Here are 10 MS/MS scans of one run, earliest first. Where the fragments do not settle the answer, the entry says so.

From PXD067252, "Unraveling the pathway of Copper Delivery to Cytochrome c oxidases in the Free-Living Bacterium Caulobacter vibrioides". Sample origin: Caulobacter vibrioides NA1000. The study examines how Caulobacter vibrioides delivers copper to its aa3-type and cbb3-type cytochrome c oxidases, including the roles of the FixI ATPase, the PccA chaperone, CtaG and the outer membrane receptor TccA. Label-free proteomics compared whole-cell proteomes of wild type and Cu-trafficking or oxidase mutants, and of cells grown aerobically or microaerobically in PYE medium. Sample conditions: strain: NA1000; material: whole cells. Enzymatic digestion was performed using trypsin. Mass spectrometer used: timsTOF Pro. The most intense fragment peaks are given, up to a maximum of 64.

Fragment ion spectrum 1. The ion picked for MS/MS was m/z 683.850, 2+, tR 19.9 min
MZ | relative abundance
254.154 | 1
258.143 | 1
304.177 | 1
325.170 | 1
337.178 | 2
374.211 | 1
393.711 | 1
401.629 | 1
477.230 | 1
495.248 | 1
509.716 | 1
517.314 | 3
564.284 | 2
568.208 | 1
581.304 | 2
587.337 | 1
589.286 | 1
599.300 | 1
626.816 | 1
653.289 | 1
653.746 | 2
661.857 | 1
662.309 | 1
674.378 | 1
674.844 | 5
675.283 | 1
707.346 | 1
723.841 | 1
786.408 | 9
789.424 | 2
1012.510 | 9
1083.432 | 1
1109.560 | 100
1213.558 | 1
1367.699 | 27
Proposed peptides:
  EKPPEPGDTAVAR | low
Labelled peaks: 1109.560 [y11] | 1012.510 [y10] | 786.408 [y8] | 674.844 [p-18^2] | 517.314 [y5] | 581.304 [b5] | 393.711 [y8^2] | 258.143 [b2]

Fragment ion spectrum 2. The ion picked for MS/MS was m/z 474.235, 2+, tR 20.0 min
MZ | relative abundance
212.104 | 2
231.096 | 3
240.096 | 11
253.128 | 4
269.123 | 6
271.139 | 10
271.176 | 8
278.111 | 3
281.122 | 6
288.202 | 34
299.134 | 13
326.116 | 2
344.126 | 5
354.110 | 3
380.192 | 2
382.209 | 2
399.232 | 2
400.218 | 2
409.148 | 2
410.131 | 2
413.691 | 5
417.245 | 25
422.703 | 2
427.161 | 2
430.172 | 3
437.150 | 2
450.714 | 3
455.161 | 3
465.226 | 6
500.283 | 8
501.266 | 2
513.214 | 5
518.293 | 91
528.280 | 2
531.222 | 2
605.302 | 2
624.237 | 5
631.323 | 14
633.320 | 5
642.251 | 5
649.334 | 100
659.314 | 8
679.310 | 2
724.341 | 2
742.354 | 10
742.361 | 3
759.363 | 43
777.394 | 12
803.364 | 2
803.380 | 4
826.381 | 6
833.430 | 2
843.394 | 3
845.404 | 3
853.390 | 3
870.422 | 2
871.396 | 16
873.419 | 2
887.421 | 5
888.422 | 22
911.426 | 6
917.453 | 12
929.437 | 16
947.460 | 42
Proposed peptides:
  ST[-18.0106]QMTELR | medium
  S[-18.0106]TQMTELR | very low
Protein's organism: Caulobacter vibrioides
Labelled peaks under the best match: 649.334 [y5] | 518.293 [y4] | 947.460 [p] | 288.202 [y2] | 417.245 [y3] | 631.323 [y5-18] | 299.134 [b3] | 777.394 [y6] | 271.139 [a3] | 271.176 [y2-17] | 500.283 [y4-18] | 281.122 [b3-18] | 465.226 [p-18^2] | 642.251 [b6-18] | 513.214 [b5-18] | 430.172 [b4] | 843.394 [y7-17] | 231.096 [int TE] | 400.218 [y3-17] | 399.232 [y3-18] | 531.222 [b5] | 212.104 [int T[-18.0106]Q] | 380.192 [y6-18^2] | 501.266 [y4-17]

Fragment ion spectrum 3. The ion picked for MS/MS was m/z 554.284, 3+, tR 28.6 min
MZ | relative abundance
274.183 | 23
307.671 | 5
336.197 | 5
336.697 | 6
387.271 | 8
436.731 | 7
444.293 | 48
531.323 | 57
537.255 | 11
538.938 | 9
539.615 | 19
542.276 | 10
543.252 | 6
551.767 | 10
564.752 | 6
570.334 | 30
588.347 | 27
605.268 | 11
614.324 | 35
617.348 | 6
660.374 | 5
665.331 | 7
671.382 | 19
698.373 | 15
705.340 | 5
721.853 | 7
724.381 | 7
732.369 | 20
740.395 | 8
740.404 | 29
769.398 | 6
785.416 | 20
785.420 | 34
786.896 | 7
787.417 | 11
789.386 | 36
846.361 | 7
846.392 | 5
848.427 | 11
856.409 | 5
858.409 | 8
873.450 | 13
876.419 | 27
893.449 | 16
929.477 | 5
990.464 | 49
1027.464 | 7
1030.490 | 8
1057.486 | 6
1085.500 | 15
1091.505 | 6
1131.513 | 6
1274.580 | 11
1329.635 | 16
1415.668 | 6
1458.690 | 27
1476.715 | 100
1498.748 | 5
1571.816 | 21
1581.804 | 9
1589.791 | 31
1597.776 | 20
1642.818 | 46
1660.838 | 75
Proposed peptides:
  ALFREDGSNT[-18.0106]GSGLVR | fairly high
Protein's organism: Caulobacter vibrioides
Labelled peaks: 1476.715 [y14] | 1660.838 [p] | 531.323 [y5] | 990.464 [b9] | 444.293 [y4] | 789.386 [b7] | 785.420 [y8] | 1589.791 [y15] | 570.334 [y6-18] | 1458.690 [y14-18] | 876.419 [b8] | 588.347 [y6] | 274.183 [y2] | 732.369 [b6] | 671.382 [y7] | 1329.635 [y13] | 848.427 [a8] | 1274.580 [b13] | 537.255 [b10^2] | 387.271 [y3] | 858.409 [b8-18] | 786.896 [y15-17^2] | 436.731 [y9^2] | 1027.464 [y11-17] | 665.331 [y13^2] | 617.348 [b5] | 929.477 [y10] | 336.197 [y7^2]

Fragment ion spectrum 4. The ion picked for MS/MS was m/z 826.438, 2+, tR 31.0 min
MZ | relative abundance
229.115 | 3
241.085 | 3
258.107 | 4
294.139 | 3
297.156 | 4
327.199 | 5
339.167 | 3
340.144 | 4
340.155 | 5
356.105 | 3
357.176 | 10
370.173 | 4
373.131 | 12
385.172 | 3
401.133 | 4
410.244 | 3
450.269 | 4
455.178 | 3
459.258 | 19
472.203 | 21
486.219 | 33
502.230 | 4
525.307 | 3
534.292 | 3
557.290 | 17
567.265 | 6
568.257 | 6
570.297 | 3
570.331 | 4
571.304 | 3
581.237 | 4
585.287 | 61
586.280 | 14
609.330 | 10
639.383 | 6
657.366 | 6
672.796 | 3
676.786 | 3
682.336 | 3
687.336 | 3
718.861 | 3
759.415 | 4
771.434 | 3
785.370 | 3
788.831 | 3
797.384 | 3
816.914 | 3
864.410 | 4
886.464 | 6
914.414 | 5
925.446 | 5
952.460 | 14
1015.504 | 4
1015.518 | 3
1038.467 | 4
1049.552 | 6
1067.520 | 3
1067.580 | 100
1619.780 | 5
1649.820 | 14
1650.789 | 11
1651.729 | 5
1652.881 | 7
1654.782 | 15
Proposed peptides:
  LDQQ[+0.9840]VPGAAALQPTNK | fairly high
Protein's organism: Caulobacter vibrioides
Labelled peaks: 1067.580 [y11] | 585.287 [b5] | 486.219 [b4] | 472.203 [int DQQ[+0.9840]V] | 459.258 [y4] | 557.290 [a5] | 952.460 [b10] | 373.131 [int DQQ[+0.9840]] | 357.176 [b3] | 568.257 [b5-17] | 340.155 [b3-17] | 327.199 [int AAAL] | 297.156 [int PGAA] | 258.107 [int QQ[+0.9840]] | 864.410 [b9-17] | 339.167 [b3-18] | 771.434 [y7] | 229.115 [b2] | 534.292 [y11^2] | 570.297 [y5-17] | 682.336 [b6]

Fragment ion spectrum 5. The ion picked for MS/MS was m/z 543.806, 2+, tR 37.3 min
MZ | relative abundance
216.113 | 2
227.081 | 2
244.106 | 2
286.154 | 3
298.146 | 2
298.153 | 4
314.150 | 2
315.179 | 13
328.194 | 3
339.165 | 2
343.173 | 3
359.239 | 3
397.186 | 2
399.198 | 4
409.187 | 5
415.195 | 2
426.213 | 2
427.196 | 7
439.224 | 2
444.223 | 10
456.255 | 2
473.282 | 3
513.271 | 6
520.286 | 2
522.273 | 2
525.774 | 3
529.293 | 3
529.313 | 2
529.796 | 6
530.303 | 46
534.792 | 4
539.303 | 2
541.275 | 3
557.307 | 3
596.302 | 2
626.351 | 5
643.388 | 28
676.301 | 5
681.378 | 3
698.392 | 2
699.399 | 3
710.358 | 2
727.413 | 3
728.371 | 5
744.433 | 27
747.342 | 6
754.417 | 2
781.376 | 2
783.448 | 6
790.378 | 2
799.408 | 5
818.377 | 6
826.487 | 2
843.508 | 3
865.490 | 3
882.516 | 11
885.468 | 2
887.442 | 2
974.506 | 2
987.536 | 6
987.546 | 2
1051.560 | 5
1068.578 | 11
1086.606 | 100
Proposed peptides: not identified

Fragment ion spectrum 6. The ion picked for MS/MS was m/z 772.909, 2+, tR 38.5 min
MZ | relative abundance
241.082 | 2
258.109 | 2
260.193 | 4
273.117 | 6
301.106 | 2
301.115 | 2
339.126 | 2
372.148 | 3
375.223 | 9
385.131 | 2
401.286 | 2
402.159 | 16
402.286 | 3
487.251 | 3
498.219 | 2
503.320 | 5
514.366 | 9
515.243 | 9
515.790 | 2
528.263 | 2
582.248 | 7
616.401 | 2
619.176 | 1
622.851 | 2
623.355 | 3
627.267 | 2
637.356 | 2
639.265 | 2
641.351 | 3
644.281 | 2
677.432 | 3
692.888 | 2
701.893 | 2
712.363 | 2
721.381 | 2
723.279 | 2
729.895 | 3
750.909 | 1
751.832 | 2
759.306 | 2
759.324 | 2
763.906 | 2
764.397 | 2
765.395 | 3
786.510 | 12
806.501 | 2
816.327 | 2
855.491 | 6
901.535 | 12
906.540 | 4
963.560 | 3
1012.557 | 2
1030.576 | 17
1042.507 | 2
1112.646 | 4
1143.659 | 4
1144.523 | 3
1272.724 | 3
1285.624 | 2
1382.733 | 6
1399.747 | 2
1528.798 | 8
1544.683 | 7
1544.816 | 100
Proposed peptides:
  SGQEIEDGLIKDIK | high
Protein's organism: Caulobacter vibrioides
Labelled peaks: 1544.816 [p] | 1030.576 [y9] | 402.159 [b4] | 786.510 [y7] | 901.535 [y8] | 375.223 [y3] | 515.243 [b5] | 1382.733 [y12-18] | 273.117 [b3] | 503.320 [y4] | 1143.659 [y10] | 260.193 [y2] | 1272.724 [y11] | 487.251 [a5] | 764.397 [p-17^2] | 1012.557 [y9-18] | 763.906 [p-18^2] | 1042.507 [b10] | 498.219 [b5-17] | 644.281 [b6] | 816.327 [b8] | 1285.624 [b12] | 515.790 [y9^2] | 616.401 [y5] | 759.324 [b7] | 385.131 [b4-17] | 627.267 [b6-17]

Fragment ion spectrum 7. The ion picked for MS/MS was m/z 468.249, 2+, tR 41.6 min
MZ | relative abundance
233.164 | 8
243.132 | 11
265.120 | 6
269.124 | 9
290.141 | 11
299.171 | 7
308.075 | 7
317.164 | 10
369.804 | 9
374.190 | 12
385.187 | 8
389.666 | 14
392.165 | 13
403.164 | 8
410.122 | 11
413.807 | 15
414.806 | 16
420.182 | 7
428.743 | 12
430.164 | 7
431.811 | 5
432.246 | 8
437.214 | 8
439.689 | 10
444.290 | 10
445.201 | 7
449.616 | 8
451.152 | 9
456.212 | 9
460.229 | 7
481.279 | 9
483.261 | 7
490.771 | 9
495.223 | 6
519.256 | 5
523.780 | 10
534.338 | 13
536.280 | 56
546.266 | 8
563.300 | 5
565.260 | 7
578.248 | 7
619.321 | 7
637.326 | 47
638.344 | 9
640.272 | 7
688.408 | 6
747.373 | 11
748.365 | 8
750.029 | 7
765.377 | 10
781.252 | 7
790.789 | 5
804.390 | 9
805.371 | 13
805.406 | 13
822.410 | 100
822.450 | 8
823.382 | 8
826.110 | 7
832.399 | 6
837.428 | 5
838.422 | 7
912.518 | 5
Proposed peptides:
  IGQTVFDR | high
Protein's organism: Caulobacter vibrioides
Labelled peaks: 822.410 [y7] | 536.280 [y4] | 637.326 [y5] | 805.371 [y7-17] | 374.190 [y6-18^2] | 747.373 [y6-18] | 290.141 [y2] | 765.377 [y6] | 804.390 [y7-18] | 481.279 [b5-18] | 437.214 [y3] | 748.365 [y6-17] | 299.171 [b3] | 420.182 [y3-17] | 619.321 [y5-18] | 519.256 [y4-17]

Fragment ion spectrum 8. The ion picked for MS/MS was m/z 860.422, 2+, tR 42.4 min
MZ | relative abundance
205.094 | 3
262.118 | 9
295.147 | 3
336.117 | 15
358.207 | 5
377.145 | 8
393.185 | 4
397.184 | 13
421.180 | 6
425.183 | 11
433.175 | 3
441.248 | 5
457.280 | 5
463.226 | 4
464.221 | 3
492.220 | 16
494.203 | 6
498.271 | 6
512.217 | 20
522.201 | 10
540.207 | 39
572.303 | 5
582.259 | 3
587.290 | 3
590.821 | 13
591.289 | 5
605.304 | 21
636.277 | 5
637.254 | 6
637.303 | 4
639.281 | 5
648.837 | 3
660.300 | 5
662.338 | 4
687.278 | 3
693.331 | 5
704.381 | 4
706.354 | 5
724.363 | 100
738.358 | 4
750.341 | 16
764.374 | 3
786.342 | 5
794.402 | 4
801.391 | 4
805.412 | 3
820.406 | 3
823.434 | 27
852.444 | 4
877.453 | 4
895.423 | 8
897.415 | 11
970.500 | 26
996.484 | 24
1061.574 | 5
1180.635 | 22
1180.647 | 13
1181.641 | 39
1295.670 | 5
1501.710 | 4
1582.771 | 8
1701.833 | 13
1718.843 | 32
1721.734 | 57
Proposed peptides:
  GFGYDPIFVPEGHALT | high
Protein's organism: Caulobacter vibrioides
Labelled peaks: 724.363 [y7] | 540.207 [b5] | 823.434 [y8] | 970.500 [y9] | 996.484 [b9] | 1180.635 [y11] | 605.304 [int PEGHAL] | 512.217 [a5] | 750.341 [b7] | 492.220 [int PEGHA] | 336.117 [int GYD] | 397.184 [a4] | 590.821 [y11^2] | 897.415 [b8] | 425.183 [b4] | 522.201 [b5-18] | 262.118 [b3] | 1582.771 [b15-18] | 637.254 [b6] | 498.271 [y5] | 441.248 [y4] | 706.354 [y7-18] | 1295.670 [y12] | 457.280 [int PIFV] | 805.412 [y8-18] | 205.094 [b2] | 433.175 [int GYDP]

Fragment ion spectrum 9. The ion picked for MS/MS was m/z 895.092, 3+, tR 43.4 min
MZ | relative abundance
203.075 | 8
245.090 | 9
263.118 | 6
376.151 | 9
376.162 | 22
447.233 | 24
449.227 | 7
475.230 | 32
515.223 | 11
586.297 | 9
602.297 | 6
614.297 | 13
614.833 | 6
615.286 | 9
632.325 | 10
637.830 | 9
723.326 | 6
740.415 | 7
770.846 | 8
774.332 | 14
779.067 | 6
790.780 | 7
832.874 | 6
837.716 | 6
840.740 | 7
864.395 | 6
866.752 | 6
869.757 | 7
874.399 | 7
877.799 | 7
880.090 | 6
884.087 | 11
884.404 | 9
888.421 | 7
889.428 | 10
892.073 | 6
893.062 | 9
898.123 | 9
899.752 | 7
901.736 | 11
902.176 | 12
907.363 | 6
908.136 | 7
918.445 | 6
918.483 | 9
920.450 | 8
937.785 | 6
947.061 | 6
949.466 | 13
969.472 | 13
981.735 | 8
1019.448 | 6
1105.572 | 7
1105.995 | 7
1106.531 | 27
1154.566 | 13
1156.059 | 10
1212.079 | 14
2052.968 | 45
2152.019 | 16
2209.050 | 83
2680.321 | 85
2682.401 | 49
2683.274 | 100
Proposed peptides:
  FNNVGVN[+0.9840]LVWSHLDDVVDDNPASR | medium
Labelled peaks: 2683.274 [p] | 2209.050 [y20] | 2052.968 [y18] | 475.230 [b4] | 447.233 [a4] | 376.162 [b3] | 2152.019 [y19] | 774.332 [y7] | 614.297 [b6-17] | 969.472 [y17^2] | 1154.566 [y21^2] | 515.223 [b5-17] | 889.428 [p-17^3] | 245.090 [b2-17]

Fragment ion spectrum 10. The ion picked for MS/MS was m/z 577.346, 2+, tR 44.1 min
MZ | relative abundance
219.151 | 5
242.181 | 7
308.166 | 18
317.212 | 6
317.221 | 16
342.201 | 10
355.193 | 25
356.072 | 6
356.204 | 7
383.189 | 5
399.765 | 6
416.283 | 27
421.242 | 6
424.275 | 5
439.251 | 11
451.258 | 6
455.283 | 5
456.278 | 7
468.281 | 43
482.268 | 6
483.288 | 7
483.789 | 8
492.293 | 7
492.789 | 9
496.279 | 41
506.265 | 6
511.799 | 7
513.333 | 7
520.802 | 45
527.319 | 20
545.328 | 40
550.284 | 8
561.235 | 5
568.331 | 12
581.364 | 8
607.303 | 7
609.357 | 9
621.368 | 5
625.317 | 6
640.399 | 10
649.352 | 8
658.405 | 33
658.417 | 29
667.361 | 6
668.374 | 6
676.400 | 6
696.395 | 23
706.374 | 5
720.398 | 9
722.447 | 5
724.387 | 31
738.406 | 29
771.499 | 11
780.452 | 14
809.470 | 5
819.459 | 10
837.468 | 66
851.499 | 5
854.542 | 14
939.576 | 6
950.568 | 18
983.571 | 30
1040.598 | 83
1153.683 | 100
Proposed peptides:
  LGET[-18.0106]LLEVLKG | fairly high
Protein's organism: Caulobacter vibrioides
Labelled peaks: 1153.683 [p] | 1040.598 [y10] | 837.468 [b8] | 520.802 [y10^2] | 468.281 [a5] | 496.279 [b5] | 545.328 [y5] | 983.571 [y9] | 738.406 [b7] | 658.417 [y6] | 416.283 [y4] | 527.319 [y5-18] | 950.568 [b9] | 317.221 [y3] | 854.542 [y8] | 568.331 [p-18^2] | 771.499 [y7] | 342.201 [int LEV] | 819.459 [b8-18] | 640.399 [y6-18] | 609.357 [b6] | 720.398 [b7-18] | 581.364 [a6] | 483.789 [y9-18^2 iso1] | 492.293 [y9^2] | 483.288 [y9-18^2] | 511.799 [y10-18^2] | 383.189 [b4] | 455.283 [int LLEV]